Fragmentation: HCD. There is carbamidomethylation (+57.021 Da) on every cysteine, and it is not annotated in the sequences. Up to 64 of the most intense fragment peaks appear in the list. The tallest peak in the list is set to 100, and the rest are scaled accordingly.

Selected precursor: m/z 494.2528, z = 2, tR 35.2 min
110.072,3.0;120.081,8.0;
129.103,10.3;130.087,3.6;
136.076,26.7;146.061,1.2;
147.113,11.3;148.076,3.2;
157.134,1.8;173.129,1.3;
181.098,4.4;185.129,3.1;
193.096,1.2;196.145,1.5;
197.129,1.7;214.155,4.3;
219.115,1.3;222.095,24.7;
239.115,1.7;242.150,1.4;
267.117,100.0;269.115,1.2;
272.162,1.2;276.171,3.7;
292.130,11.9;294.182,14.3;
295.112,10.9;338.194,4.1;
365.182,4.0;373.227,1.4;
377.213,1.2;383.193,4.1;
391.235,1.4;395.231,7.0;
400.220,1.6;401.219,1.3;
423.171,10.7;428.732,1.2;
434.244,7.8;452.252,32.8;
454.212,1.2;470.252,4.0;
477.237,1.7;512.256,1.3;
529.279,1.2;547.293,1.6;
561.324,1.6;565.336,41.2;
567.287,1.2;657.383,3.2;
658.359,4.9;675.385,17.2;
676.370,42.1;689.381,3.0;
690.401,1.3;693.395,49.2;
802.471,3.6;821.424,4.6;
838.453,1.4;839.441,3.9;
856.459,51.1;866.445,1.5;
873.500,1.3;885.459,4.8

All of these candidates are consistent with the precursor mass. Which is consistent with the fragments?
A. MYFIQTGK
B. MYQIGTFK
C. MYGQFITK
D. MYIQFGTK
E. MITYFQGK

MYQIGTFK (B). Series b and y, matched ions: 5 for A, 10 for B, 5 for C, 6 for D and 3 for E.

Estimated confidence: very strong
Marked peaks: 147.113 [y1], 294.182 [y2], 395.231 [y3], 452.252 [y4], 565.336 [y5], 693.395 [y6], 856.459 [y7], 428.732 [y7++], 295.112 [b2], 423.171 [b3], 129.103 [y1-H2O], 130.087 [y1-NH3], 276.171 [y2-H2O], 434.244 [y4-H2O], 675.385 [y6-H2O], 676.370 [y6-NH3], 338.194 [y6-H2O++], 838.453 [y7-H2O], 267.117 [a2], 214.155 [internal-QI-CO], 242.150 [internal-QI], 272.162 [internal-IGT], 292.130 [internal-YQ], 400.220 [internal-QIGT], 120.081 [imm(F)], 136.076 [imm(Y)]